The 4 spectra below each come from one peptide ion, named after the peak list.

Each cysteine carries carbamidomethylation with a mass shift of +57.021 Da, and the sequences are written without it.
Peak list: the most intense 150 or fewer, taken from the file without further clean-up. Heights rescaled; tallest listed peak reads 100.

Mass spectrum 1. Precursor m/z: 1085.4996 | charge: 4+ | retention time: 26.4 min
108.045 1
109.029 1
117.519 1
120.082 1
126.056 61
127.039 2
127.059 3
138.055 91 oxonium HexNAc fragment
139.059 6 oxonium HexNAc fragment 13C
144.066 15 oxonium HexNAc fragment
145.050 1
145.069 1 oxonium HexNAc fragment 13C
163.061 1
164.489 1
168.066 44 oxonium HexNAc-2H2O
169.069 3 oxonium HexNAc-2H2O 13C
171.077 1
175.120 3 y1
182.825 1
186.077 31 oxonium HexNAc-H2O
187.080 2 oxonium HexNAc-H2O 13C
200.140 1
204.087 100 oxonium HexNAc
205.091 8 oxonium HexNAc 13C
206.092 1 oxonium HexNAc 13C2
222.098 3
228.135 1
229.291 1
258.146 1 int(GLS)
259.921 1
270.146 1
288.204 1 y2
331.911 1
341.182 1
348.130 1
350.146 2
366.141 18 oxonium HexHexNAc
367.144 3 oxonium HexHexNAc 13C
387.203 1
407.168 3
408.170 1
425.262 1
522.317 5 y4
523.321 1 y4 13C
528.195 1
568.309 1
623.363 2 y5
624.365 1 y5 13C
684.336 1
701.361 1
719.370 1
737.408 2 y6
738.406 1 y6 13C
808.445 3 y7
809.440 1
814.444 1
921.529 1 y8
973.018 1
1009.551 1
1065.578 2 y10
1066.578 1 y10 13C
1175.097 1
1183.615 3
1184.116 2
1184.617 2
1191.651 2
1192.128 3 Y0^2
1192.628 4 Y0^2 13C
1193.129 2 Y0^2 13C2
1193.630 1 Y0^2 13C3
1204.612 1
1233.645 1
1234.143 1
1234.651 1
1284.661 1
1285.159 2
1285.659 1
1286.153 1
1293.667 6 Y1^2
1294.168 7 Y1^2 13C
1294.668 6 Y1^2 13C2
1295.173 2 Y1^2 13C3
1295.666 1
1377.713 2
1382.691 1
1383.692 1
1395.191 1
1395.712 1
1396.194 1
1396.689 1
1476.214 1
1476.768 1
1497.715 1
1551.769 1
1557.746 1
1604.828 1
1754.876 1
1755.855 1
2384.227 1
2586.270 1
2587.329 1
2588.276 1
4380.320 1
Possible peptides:
1. LGLSFNSISAVDNGSLANTPHLR plus an N-glycan near 1956 Da; its composition is open: probable
Neutral mass: 4337.969 Da

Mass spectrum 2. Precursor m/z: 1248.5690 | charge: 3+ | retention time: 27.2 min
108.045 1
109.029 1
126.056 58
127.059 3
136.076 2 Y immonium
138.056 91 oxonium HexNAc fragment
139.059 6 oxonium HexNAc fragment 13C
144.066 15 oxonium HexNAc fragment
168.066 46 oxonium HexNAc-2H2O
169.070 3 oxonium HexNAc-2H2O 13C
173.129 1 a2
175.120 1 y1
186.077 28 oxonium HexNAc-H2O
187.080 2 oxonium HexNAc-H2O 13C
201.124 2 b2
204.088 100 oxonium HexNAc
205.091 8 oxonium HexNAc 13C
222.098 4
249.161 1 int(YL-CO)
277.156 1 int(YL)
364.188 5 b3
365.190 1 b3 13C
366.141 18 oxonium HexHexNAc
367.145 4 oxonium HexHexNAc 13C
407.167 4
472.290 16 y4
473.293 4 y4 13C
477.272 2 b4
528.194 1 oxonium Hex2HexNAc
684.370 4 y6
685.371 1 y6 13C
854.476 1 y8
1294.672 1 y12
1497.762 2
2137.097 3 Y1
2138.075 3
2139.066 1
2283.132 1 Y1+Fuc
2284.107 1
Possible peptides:
1. TVYLYPN(HexNAc5Hex4Fuc1)QTGLPDPLSR: probable
Error: +6.6 ppm
Backbone bonds with an ion: 8 of 16
Organism: Homo sapiens
Neutral mass: 3742.685 Da

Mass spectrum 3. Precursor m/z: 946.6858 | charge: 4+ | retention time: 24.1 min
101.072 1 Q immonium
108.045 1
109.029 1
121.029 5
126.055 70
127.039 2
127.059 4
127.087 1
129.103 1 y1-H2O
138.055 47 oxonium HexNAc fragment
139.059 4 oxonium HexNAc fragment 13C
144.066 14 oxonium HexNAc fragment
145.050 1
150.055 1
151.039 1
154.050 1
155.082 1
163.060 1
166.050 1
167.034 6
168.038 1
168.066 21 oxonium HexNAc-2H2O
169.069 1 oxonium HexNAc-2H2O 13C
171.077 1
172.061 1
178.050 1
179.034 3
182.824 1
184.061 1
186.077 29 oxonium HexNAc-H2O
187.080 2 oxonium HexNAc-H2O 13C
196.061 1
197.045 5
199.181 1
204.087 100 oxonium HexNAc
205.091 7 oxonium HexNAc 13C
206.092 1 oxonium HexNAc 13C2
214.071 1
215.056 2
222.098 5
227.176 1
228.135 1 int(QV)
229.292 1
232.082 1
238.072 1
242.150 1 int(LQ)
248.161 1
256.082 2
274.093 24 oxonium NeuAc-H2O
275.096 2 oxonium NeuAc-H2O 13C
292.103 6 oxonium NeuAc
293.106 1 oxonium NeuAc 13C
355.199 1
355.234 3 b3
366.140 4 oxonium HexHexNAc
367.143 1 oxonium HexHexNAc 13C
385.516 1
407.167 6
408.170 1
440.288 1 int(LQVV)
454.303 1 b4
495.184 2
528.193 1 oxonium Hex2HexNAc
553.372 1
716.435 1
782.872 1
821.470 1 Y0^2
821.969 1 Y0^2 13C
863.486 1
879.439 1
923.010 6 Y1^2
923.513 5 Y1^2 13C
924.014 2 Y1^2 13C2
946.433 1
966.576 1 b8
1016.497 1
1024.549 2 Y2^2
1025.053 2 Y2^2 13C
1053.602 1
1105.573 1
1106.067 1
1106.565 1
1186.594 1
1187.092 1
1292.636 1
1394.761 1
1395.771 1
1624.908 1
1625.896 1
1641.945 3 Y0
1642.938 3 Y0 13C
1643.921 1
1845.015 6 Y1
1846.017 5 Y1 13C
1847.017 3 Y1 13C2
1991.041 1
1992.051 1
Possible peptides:
1. LLQVVYLHSNNITK, glycosylated (about 2142 Da of glycan, composition uncertain): probable
Neutral mass: 3782.714 Da

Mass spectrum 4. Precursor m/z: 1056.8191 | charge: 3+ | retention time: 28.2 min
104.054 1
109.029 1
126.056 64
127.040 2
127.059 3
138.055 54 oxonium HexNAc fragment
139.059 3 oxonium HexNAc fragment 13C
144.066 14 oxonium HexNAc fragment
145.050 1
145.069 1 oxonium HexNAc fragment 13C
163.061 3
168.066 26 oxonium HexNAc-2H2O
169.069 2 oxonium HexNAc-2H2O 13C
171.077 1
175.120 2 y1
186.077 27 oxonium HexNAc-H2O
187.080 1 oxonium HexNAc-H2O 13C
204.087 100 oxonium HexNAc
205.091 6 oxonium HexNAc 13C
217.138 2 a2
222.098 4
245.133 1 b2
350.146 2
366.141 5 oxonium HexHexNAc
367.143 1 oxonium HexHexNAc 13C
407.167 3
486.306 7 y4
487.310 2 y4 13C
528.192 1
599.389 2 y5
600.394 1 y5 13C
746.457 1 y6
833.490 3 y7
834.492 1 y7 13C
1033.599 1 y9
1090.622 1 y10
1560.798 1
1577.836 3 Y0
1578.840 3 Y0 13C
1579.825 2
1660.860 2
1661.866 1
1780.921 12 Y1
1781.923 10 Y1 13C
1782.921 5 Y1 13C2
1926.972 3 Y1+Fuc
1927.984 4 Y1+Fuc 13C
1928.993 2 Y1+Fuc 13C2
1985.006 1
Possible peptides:
1. MIENGSLSFLPTLR with an N-glycan of about 1591 Da, composition not settled: probable
Neutral mass: 3167.435 Da

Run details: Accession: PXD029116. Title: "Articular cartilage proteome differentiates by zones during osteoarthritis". Derived from Homo sapiens. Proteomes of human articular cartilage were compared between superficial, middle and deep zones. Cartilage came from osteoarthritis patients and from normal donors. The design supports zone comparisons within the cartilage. The proteins were cleaved with trypsin. For these measurements the instrument was Q Exactive.